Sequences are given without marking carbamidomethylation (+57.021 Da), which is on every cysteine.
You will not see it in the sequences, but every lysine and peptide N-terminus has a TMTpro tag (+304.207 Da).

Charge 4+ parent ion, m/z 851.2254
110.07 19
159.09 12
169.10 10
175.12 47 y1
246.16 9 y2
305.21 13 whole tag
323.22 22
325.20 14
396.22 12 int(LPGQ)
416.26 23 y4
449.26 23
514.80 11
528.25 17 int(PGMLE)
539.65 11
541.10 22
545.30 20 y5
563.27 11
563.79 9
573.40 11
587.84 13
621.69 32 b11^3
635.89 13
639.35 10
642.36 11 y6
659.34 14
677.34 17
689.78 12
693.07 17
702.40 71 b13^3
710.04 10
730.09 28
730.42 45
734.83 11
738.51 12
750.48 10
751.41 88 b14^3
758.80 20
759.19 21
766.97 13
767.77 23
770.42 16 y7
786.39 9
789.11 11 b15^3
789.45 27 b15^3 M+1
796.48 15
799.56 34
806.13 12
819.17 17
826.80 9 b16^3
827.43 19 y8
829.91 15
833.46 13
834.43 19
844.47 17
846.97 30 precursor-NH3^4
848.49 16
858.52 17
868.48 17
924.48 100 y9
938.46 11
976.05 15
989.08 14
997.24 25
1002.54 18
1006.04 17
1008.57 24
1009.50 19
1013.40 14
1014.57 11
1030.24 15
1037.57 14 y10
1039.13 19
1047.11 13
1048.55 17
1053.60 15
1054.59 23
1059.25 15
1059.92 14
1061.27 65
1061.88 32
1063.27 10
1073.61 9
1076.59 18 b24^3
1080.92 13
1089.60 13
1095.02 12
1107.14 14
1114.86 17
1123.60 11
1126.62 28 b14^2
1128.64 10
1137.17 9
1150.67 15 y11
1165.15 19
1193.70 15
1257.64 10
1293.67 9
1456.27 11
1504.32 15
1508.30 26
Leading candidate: KVQQELSRPGMLEM[Oxidation]LLPGQPEAVAR, weak; or KVQQELSRPGM[Oxidation]LEMLLPGQPEAVAR, weak
Same sequence; the site is what is uncertain.

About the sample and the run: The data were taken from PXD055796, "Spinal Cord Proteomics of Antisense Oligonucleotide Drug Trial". Taxonomy: Homo sapiens. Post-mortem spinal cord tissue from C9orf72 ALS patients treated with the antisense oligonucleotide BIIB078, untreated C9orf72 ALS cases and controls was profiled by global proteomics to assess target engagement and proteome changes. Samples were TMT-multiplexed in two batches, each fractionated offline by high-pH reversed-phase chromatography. Conditions of this sample: run type: fraction series; material: spinal cord tissue; extract: high-pH reversed-phase peptide fraction; fraction: 24. Cleavage enzyme: trypsin. Peptides were fragmented with HCD and the spectra were recorded on Orbitrap Astral.